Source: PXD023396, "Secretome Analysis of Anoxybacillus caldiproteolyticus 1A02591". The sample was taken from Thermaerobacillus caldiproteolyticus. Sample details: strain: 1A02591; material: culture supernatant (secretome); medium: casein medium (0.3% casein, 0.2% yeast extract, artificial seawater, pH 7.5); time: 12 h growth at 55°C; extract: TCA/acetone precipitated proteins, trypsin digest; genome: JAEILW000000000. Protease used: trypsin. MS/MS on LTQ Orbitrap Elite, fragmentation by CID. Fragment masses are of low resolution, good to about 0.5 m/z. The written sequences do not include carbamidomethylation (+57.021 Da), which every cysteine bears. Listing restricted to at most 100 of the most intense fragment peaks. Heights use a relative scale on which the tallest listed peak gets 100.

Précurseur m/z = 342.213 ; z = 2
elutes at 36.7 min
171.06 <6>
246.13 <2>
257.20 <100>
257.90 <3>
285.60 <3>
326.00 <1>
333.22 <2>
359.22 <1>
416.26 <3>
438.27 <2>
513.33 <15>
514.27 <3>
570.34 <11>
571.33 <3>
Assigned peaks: 246.13: y2 +AR, 359.22: y3 +L, 416.26: y4 +G, 513.33: y5 +P, 257.20: y5 2+, 570.34: y6 +G, 285.60: y6 2+, 171.06: b2 +IG, 438.27: b5 +PGL, 514.27: y5 13C, 571.33: y6 13C
Proposed sequence: IGPGLAR, secure
PTMs: none | Theoretical neutral mass: 682.4126 Da | Backbone bonds with an ion: 5 of 6 | Species: Thermaerobacillus caldiproteolyticus | Residues whose order the peaks leave open: A6-R7